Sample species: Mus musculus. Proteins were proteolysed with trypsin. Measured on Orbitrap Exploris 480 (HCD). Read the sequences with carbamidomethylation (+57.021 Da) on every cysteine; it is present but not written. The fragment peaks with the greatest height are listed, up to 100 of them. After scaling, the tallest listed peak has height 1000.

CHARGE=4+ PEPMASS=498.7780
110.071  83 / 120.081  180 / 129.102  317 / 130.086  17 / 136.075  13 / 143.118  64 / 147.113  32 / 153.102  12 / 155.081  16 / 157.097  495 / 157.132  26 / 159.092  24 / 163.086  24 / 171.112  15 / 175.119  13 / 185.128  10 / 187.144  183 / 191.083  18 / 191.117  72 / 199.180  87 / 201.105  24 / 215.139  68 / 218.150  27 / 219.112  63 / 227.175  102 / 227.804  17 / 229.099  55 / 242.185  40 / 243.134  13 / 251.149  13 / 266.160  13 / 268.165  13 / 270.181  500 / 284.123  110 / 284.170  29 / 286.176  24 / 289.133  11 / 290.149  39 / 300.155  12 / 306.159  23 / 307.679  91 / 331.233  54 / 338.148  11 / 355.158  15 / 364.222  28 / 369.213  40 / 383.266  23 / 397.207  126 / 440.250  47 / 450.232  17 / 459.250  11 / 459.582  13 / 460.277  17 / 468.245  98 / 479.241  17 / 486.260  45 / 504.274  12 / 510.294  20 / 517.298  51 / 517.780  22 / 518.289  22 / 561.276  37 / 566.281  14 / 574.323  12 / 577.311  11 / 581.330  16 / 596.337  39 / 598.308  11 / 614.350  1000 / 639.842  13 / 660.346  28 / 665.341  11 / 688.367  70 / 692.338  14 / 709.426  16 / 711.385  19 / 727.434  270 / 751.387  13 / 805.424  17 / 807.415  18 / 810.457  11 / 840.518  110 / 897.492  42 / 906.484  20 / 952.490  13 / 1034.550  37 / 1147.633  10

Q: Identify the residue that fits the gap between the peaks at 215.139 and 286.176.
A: That is a gap of 71.037, so it matches alanine (A) (residue mass 71.037).

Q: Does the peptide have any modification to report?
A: No modifications to list.

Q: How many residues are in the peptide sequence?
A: It has 17 residues.

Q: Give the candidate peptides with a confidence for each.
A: TLAFAIPMIHSVLQWHK
Confidence in the match: 99%

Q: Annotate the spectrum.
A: y1+ = 147.113; y2+ = 284.170; y4+ = 598.308; y5+ = 711.385; y6+ = 810.457; y7+ = 897.492; y8+ = 1034.550; y8++ = 517.780; y9+ = 1147.633; y9++ = 574.323; y10++ = 639.842; y11++ = 688.367; y11+++ = 459.250; b2+ = 215.139; b3+ = 286.176; y1-H2O+ = 129.102; y1-NH3+ = 130.086; y2-H2O+ = 266.160; y7-H2O++ = 440.250; b3-H2O+ = 268.165; a2+ = 187.144; imm H = 110.071; imm F = 120.081; imm W = 159.092; y11+++ iso1 = 459.582

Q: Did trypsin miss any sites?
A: No missed cleavages.